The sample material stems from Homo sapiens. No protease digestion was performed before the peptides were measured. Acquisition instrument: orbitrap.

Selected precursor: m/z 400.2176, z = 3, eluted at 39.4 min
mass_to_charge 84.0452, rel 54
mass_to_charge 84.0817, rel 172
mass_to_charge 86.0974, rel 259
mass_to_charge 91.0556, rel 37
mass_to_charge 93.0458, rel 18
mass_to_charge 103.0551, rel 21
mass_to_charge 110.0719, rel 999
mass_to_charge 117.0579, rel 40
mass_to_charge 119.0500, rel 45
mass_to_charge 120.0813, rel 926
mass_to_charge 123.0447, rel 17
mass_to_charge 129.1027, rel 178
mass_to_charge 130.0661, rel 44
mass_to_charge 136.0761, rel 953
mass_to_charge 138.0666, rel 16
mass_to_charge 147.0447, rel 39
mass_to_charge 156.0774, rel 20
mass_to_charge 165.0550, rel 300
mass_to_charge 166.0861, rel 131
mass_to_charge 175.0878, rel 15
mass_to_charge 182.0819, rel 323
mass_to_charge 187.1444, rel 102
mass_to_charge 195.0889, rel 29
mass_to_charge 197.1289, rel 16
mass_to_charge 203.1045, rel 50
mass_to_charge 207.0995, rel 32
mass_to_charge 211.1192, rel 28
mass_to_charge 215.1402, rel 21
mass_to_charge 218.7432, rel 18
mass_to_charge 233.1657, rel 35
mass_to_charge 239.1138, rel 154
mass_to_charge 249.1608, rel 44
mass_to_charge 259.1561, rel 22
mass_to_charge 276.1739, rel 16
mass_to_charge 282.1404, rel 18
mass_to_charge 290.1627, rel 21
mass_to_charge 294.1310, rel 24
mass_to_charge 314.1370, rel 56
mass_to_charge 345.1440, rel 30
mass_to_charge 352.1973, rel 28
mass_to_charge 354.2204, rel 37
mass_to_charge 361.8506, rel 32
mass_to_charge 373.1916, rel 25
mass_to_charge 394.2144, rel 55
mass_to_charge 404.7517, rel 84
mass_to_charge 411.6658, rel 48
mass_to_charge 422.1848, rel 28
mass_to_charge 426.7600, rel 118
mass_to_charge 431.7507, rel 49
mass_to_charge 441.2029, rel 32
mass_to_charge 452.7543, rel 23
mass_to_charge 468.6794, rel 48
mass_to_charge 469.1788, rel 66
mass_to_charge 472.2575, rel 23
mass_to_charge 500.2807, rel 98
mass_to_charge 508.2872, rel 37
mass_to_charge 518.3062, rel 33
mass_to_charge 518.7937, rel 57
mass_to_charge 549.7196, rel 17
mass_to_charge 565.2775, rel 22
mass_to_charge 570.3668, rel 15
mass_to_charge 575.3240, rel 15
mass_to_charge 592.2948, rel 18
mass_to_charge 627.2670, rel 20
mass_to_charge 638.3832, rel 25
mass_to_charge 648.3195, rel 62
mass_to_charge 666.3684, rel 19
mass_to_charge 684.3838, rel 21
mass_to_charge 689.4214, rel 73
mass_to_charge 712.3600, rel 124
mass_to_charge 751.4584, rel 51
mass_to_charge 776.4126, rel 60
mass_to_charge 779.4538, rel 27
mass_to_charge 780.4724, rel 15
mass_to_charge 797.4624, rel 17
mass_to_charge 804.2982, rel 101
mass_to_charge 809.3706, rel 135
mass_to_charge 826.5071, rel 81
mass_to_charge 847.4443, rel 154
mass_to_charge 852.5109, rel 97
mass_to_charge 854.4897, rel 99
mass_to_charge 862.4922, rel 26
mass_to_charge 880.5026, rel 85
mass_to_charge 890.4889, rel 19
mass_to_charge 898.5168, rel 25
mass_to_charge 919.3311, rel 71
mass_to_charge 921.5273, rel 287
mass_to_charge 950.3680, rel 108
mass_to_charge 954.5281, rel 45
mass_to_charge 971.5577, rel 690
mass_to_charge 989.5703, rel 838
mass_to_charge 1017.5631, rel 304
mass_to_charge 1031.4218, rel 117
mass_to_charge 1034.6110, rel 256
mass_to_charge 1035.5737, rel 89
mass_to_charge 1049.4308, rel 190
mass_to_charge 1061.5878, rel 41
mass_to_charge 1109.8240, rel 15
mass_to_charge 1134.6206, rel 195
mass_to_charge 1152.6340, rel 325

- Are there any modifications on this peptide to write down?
  Negative.

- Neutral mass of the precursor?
  Take the m/z, subtract 1.00728, multiply what remains by 3, and you get 1197.631 Da.

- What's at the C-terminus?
  Residue: tyrosine (Y).

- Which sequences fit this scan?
  HTLAKRFYY (very high, 99%)

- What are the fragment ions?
  84.08  immonium K-NH3
86.10  immonium L/I
110.07  immonium H
120.08  immonium F
136.08  immonium Y
182.08  y1
187.14  internal TL-CO
197.13  internal TL-H2O
211.12  a2
215.14  internal TL
239.11  b2
276.17  b5++
345.14  y2
352.20  b3
354.22  b6++
394.21  precursor-H2O+++
472.26  y7-NH3++
500.28  b8-H2O++
648.32  y4
689.42  b6-H2O
776.41  y5
826.51  a7
847.44  y6
854.49  b7
989.57  a8
1017.56  b8
1061.59  y8

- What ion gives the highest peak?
  For m/z 110.0719, the assignment is immonium H: the immonium ion of histidine.

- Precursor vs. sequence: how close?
  Against the calculated m/z of 400.2171, the error is +1.2 ppm.

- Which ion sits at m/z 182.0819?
  The ion at m/z 182.0819 is y1, corresponding to the last residue (Y), charge 1+.

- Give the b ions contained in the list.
  b2, b3, b5, b6, b7 and b8.